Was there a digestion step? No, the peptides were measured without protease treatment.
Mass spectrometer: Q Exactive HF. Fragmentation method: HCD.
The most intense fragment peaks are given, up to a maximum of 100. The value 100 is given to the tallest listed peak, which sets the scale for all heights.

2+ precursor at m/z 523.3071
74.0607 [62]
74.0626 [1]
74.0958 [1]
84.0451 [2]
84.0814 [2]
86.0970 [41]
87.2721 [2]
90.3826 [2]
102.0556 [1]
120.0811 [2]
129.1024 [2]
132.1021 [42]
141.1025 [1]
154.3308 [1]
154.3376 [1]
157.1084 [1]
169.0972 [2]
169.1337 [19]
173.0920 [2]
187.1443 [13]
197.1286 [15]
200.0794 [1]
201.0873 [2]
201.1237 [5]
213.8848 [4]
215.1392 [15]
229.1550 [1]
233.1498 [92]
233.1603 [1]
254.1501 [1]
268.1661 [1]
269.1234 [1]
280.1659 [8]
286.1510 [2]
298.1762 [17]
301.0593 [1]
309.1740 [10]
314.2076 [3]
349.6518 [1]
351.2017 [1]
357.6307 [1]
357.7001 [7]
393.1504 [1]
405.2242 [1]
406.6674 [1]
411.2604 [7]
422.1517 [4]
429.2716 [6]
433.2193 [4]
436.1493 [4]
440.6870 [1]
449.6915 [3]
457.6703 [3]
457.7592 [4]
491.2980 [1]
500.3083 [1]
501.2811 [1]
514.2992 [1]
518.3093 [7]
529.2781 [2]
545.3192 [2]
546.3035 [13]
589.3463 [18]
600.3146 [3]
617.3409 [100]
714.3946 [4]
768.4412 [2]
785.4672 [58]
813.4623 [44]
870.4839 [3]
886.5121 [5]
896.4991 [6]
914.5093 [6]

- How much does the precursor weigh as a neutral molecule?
  The calculation (m/z − 1.00728) × 2 returns 1044.600 Da.

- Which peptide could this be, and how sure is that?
  1) REFIAPVTL - 99%

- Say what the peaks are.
  b5 = 617.3409, y2 = 233.1498, immonium T = 74.0607, a7 = 785.4672, b7 = 813.4623, y1 = 132.1021, immonium L/I = 86.0970, internal PV-CO = 169.1337, a5 = 589.3463, internal PVT = 298.1762, y2-H2O = 215.1392, internal PV = 197.1286, b4 = 546.3035, b5++ = 309.1740, internal PVT-H2O = 280.1659, b6++ = 357.7001, y4-H2O = 411.2604, a4 = 518.3093, b8 = 914.5093, y4 = 429.2716, b8-H2O = 896.4991, a8 = 886.5121, internal VT = 201.1237, b3 = 433.2193, b8++ = 457.7592, b6 = 714.3946, b5-NH3 = 600.3146, y3-H2O = 314.2076, internal AP = 169.0972, immonium F = 120.0811, b4-NH3 = 529.2781, immonium E-H2O = 84.0451, b2 = 286.1510, internal APV = 268.1661, parent-H2O++ = 514.2992, a3 = 405.2242, immonium E = 102.0556, b2-NH3 = 269.1234, internal AP-CO = 141.1025, y5 = 500.3083

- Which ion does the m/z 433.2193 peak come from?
  What appears at m/z 433.2193 is b3, namely the first 3 residues (REF), charge 1+.

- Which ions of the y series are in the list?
  y1, y2, y4 and y5.

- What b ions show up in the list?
  b2, b3, b4, b5, b6, b7 and b8.

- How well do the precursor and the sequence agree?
  Calc. m/z 523.3057, error +2.7 ppm.